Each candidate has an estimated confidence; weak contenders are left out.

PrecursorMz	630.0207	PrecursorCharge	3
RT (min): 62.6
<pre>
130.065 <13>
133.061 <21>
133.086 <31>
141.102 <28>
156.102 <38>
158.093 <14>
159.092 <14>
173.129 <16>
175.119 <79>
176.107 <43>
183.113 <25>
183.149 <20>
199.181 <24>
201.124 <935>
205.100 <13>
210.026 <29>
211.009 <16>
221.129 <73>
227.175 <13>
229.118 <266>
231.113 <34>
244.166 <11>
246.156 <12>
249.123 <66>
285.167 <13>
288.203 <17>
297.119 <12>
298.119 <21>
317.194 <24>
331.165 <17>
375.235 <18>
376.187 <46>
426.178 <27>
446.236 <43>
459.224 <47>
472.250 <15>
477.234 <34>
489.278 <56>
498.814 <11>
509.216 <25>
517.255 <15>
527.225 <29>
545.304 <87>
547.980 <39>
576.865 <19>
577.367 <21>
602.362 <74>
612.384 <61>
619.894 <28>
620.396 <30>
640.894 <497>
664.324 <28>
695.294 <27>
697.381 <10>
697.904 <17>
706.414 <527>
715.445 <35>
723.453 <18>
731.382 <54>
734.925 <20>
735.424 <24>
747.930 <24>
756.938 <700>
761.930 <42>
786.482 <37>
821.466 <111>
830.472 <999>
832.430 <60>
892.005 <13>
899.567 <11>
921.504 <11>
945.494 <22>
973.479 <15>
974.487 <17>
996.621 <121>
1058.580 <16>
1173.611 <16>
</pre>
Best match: DIFTMGARPIAILNSLR (confidence 0.99)
Molecular formula: C84H142N24O23S | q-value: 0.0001 | Protein: Phosphoribosylformylglycinamidine synthase subunit PurL (purL, P72644) | Organism: Synechocystis sp. | Neutral mass: 1887.040 Da | Residues the ladder does not order: D1-I2
Peaks accounted for: 158.093 y1-NH3+, 175.119 y1+, 199.181 int(IL-CO), 201.124 a2+, 221.129 int(FT-CO), 227.175 int(IL), 229.118 b2+, 231.113 int(FT-H2O), 249.123 int(FT), 285.167 int(GAR), 288.203 y2+, 375.235 y3+, 376.187 b3+, 459.224 b4-H2O+, 472.250 y4-NH3+, 477.234 b4+, 489.278 y4+, 498.814 y9++, 576.865 y10++, 577.367 y10++ isotope, 602.362 y5+, 612.384 y11++, 640.894 y12++, 697.904 y13-NH3++, 706.414 y13++, 715.445 y6+, 747.930 y14-H2O++, 756.938 y14++, 786.482 y7+, 821.466 y15-H2O++, 830.472 y15++, 899.567 y8+, 996.621 y9+, 1173.611 b11+

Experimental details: The sample was obtained from Synechocystis sp. PCC 6803 substr. GT-I. Sample conditions: strain: PCC 6803 substrain GT-I; material: cells; medium: BG-11; setting: turbidostat photobioreactor, artificial day-night light regime, 7% CO2. The sample was digested using trypsin. Mass spectrometer: Q Exactive HF. Fragmentation method: HCD.